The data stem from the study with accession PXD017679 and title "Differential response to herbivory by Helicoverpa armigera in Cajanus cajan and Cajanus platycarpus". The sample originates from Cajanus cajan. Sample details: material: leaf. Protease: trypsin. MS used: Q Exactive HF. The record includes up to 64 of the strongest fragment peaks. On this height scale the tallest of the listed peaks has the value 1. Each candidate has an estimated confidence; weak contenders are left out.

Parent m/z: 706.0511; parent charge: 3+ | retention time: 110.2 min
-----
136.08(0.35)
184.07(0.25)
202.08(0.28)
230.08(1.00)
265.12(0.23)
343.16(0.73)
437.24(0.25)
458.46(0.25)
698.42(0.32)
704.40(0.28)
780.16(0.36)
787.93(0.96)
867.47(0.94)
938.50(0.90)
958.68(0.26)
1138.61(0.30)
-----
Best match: NDIAKPPLETVAYEIAMLK - high
Modified residues: none | Theoretical neutral mass: 2115.1286 Da | Explained intensity: 74% | Bonds covered: 6 of 18 | Observed mass: 2115.131 Da | Residues whose order the peaks leave open: N1-D2, A4-K5, P6-V11, E14-K19
Marked peaks: 136.08 [Imm-Y]; 202.08 [a2]; 230.08 [b2]; 343.16 [b3]; 437.24 [PPLE internal]; 704.40 [y6]; 787.93 [y14(2+)]; 867.47 [y7]; 938.50 [y8]